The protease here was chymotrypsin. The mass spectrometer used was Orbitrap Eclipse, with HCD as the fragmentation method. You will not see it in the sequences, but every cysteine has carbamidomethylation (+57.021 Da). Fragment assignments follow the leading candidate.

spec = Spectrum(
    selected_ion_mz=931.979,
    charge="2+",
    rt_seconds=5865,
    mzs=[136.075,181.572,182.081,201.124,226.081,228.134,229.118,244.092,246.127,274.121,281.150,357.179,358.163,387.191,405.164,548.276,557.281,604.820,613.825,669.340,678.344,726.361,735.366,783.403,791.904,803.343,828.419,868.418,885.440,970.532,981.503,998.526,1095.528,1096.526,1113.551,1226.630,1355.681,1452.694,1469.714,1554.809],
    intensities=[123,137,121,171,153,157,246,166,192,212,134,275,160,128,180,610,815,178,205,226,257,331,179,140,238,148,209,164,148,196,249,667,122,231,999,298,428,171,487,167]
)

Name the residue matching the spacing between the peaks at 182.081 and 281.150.
The peaks are 99.069 apart, matching valine (V) with residue mass 99.068.

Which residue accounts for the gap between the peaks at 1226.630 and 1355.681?
Observed 129.051, residue mass 129.043, matched to glutamate (E).

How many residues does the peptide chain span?
16 residues.

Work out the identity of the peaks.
[(182.081, "y1"), (281.150, "y2"), (828.419, "b7"), (885.440, "b8"), (998.526, "b9"), (1113.551, "b10"), (557.281, "b10 2+"), (1226.630, "b11"), (613.825, "b11 2+"), (1355.681, "b12"), (678.344, "b12 2+"), (1469.714, "b13"), (735.366, "b13 2+"), (791.904, "b14 2+"), (868.418, "b8-NH3"), (981.503, "b9-NH3"), (1095.528, "b10-H2O"), (1096.526, "b10-NH3"), (548.276, "b10-H2O 2+"), (604.820, "b11-H2O 2+"), (669.340, "b12-H2O 2+"), (1452.694, "b13-NH3"), (726.361, "b13-H2O 2+"), (783.403, "b14-NH3 2+"), (970.532, "a9"), (201.124, "internal-ID-CO"), (226.081, "internal-EN-H2O"), (228.134, "internal-NI"), (229.118, "internal-ID"), (244.092, "internal-EN"), (357.179, "internal-LEN"), (358.163, "internal-DLE"), (136.075, "immonium Y")]

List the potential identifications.
QELREATGIDLENIVY
Confidence: 99%